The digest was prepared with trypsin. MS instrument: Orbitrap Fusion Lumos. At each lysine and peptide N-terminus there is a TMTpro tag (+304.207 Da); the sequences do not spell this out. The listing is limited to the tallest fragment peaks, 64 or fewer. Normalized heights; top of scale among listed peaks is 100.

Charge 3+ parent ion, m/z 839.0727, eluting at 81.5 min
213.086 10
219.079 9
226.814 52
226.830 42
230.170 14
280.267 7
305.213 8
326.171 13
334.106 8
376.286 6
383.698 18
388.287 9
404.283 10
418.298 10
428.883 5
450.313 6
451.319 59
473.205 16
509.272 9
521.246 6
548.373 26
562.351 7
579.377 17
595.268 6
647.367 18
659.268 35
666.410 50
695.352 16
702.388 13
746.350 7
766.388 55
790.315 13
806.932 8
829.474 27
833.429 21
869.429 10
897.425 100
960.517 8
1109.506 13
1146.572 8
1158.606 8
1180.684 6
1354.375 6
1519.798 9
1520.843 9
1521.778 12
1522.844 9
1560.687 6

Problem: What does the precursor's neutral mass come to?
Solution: Using (m/z − 1.00728) × 3, the mass is 2514.196 Da.

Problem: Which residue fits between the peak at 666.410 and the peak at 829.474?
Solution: Gap 163.064: tyrosine (Y), residue mass 163.063.

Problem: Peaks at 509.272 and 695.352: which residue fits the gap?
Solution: For a gap of 186.080, the match is tryptophan (W), with residue mass 186.079.

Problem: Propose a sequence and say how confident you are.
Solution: GM[Oxidation]WAMPDLM[Oxidation]ADMYSQK
Confidence: 98%

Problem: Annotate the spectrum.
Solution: int(PD) 213.086, int(M[Oxidation]A) 219.079, tag ion 305.213, int(PDL) 326.171, int(M[Oxidation]AD) 334.106, y(1) 451.319, int(PDLM[Oxidation]) 473.205, b(2) 509.272, y(2)-NH3 562.351, y(2) 579.377, int(PDLM[Oxidation]AD) 659.268, y(3) 666.410, b(3) 695.352, b(4)-CH4SO 702.388, b(4) 766.388, y(4) 829.474, b(5)-CH4SO 833.429, a(5) 869.429, b(5) 897.425, y(5) 960.517, b(7) 1109.506, y(7) 1146.572